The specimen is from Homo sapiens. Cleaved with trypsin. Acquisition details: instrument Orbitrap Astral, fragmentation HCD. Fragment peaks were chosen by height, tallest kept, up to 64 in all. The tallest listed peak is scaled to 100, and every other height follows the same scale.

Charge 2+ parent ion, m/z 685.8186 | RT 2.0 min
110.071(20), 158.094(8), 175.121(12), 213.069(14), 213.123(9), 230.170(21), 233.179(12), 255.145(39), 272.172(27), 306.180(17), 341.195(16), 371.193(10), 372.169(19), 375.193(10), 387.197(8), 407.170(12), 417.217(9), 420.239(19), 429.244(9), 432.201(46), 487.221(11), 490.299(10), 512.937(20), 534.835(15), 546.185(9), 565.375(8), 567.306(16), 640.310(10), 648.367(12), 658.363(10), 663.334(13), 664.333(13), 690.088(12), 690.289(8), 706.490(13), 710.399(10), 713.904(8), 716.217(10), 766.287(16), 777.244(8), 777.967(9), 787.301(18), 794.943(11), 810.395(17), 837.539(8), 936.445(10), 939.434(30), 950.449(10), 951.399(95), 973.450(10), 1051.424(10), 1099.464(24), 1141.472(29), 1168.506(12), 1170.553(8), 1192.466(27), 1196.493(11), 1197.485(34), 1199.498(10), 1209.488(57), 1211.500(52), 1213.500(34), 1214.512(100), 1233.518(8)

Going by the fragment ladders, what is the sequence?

Precursor at m/z 685.8186 and 2+, hence neutral mass 1369.623 Da.

y ions read from the C-terminal end; the starting point is water plus a proton (19.018):
y1 175.121: +156.103 = R
y2 272.172: +97.051 = P
y3 432.201: +160.029 = C(+57.02)
y5 690.289: +258.088 = tentatively E + E
y7 951.399: +261.110 = a gap (could be F + N, in either order)
End of the y ladder to MH+: 419.23 = D with the terminal +304.21

b ladder as read from the N-terminus, with a proton (1.007) as the base:
b1 420.239: +419.232 = D with the terminal +304.21
b2 567.306: +147.067 = F
b4 810.395: +243.089 = a gap (could be D + Q, or E + N, or G + W, in either order)
b5 939.434: +129.039 = E
b6 1099.464: +160.030 = C(+57.02)
Going from the last b ion to the whole peptide (MH+ minus water): 253.16 = a gap (could be P + R, in either order)

The complement of y 690.289 lies 114.04 from b 567.306: N
The complement of y 690.289 lies 129.05 from b 810.395: E

The matched sequence, (+304.21)-DFNEEC(+57.02)PR, has a theoretical mass of 1369.626 Da.

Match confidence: secure
Interpreted peaks:
* 158.094 = y1-NH3
* 175.121 = y1
* 255.145 = y2-NH3
* 272.172 = y2
* 420.239 = b1
* 432.201 = y3
* 567.306 = b2
* 663.334 = b3-H2O
* 664.333 = b3-NH3
* 690.289 = y5
* 787.301 = y6-NH3
* 810.395 = b4
* 939.434 = b5
* 951.399 = y7
* 1099.464 = b6